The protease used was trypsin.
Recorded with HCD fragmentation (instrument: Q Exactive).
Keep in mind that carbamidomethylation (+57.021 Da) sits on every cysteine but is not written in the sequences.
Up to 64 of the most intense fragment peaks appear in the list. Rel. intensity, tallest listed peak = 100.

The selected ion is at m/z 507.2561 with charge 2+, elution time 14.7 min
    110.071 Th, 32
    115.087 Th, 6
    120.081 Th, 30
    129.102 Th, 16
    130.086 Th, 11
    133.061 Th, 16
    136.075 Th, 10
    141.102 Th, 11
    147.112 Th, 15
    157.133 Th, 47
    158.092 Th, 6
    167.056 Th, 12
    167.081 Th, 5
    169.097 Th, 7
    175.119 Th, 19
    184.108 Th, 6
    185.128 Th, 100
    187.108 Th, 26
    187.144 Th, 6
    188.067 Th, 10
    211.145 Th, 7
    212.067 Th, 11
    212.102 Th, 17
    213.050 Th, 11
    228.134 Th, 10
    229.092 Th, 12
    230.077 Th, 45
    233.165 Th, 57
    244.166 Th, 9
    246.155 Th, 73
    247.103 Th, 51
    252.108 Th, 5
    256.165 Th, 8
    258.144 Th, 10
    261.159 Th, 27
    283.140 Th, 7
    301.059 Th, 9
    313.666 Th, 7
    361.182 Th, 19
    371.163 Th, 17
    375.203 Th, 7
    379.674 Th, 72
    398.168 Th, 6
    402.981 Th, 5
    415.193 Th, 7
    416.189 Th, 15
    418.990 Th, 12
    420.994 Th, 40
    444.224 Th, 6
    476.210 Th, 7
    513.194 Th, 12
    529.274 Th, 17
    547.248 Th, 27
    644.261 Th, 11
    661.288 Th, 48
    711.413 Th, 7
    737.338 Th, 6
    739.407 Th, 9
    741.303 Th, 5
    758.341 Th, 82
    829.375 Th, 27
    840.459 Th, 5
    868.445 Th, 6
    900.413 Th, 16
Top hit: LAAPNADDAR
Conf.: very high
Next best: none close
Mass error: +3.8 ppm
Bond coverage: 9 of 9
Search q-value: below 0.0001
Observed mass: 1012.498 Da
Annotated peaks: 141.102: int AP-CO | 157.133: a2 | 158.092: y1-NH3 | 169.097: int AP | 175.119: y1 | 184.108: int PN-CO | 185.128: b2 | 212.102: int PN | 246.155: y2 | 256.165: b3 | 283.140: int APN | 361.182: y3 | 371.163: y7-NH3++ | 379.674: y7++ | 398.168: int PNAD | 415.193: y8++ | 476.210: y4 | 513.194: int PNADD | 547.248: y5 | 644.261: y6-NH3 | 661.288: y6 | 758.341: y7 | 829.375: y8 | 900.413: y9